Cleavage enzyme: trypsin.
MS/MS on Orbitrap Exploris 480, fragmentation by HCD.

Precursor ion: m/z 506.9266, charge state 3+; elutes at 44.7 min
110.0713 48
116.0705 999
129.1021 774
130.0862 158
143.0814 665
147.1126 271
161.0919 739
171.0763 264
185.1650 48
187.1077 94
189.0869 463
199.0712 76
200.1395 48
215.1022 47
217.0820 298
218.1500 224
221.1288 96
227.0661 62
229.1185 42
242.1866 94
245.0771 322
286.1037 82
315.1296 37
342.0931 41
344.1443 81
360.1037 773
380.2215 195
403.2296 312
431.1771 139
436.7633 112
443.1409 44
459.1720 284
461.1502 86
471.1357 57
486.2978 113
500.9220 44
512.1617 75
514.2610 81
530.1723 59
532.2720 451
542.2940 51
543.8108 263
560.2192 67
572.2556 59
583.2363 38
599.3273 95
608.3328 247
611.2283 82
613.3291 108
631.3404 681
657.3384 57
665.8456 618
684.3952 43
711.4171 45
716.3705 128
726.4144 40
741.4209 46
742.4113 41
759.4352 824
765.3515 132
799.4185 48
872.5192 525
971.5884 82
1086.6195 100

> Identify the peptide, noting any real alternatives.
STDEDVIKVEGQAK
Match confidence: 99%
Runners-up: none

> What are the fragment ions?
[(759.4352, "y7"), (129.1021, "y1-H2O"), (360.1037, "internal DED"), (161.0919, "a2"), (631.3404, "y6"), (665.8456, "y12²⁺"), (872.5192, "y8"), (189.0869, "b2"), (532.2720, "y5"), (245.0771, "internal DE"), (403.2296, "y4"), (217.0820, "internal TD"), (459.1720, "internal DEDV"), (147.1126, "y1"), (171.0763, "b2-H2O"), (543.8108, "y10²⁺"), (608.3328, "y11²⁺"), (218.1500, "y2"), (380.2215, "y7²⁺"), (130.0862, "y1-NH3"), (716.3705, "y13²⁺"), (486.2978, "y9²⁺"), (436.7633, "y8²⁺"), (613.3291, "y6-H2O"), (1086.6195, "y10"), (599.3273, "y11-H2O²⁺"), (187.1077, "internal DV-CO"), (242.1866, "internal IK"), (461.1502, "internal TDED"), (286.1037, "b3-H2O"), (971.5884, "y9"), (514.2610, "y5-H2O"), (344.1443, "internal EDV"), (199.0712, "internal TD-H2O"), (227.0661, "internal DE-H2O"), (530.1723, "b5-H2O"), (657.3384, "y12-NH3²⁺"), (200.1395, "y2-H2O"), (215.1022, "internal DV"), (741.4209, "y7-H2O"), (500.9220, "prec-H2O³⁺"), (229.1185, "internal VE"), (342.0931, "internal DED-H2O"), (742.4113, "y7-NH3"), (315.1296, "internal EGQ")]